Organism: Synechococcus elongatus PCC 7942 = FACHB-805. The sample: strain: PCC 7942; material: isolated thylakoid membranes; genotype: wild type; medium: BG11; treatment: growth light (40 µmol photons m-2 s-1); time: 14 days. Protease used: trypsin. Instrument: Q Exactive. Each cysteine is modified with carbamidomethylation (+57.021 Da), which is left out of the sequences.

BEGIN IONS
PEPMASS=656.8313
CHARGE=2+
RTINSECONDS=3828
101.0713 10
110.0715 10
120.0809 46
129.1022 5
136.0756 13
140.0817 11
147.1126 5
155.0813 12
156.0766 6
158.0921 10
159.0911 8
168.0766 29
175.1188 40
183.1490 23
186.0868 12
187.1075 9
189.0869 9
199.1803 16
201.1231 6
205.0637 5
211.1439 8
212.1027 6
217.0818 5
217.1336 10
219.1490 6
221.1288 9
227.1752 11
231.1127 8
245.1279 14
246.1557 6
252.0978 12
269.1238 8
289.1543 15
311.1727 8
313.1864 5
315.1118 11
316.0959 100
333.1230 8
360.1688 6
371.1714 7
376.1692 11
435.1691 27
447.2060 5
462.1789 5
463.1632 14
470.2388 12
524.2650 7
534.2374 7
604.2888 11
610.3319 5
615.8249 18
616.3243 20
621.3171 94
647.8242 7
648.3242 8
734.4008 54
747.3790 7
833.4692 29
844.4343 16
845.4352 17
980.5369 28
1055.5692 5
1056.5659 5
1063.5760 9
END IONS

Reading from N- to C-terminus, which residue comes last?
Arginine (R)

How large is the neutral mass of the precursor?
By the relation M = (m/z − 1.00728) × 2, M is 1311.648 Da.

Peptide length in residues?
Residues: 11.

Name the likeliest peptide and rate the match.
QGM[Oxidation]FVLPFMAR, 0.99

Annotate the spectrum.
a(1) at 101.0713 | imm F at 120.0809 | a(2) at 158.0921 | b(2)-H2O at 168.0766 | y(1) at 175.1188 | internal LP-CO at 183.1490 | b(2) at 186.0868 | internal GM[Oxidation] at 205.0637 | internal LP at 211.1439 | internal PF-CO at 217.1336 | internal PF at 245.1279 | y(2) at 246.1557 | b(3)-CH4SO at 269.1238 | b(3)-H2O at 315.1118 | b(3)-NH3 at 316.0959 | b(3) at 333.1230 | y(3)-NH3 at 360.1688 | internal PFM at 376.1692 | internal PFMA at 447.2060 | b(4)-H2O at 462.1789 | b(4)-NH3 at 463.1632 | y(4) at 524.2650 | y(5)-NH3 at 604.2888 | y(5) at 621.3171 | precursor-H2O²⁺ at 647.8242 | precursor-H2O²⁺ iso1 at 648.3242 | y(6) at 734.4008 | y(7) at 833.4692 | y(8) at 980.5369 | y(9)-CH4SO at 1063.5760

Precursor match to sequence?
Theoretical m/z = 656.8307, thus error = +1.0 ppm.

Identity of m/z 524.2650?
The peak at m/z 524.2650 belongs to y(4), i.e. the last 4 residues (FMAR), charge 1+.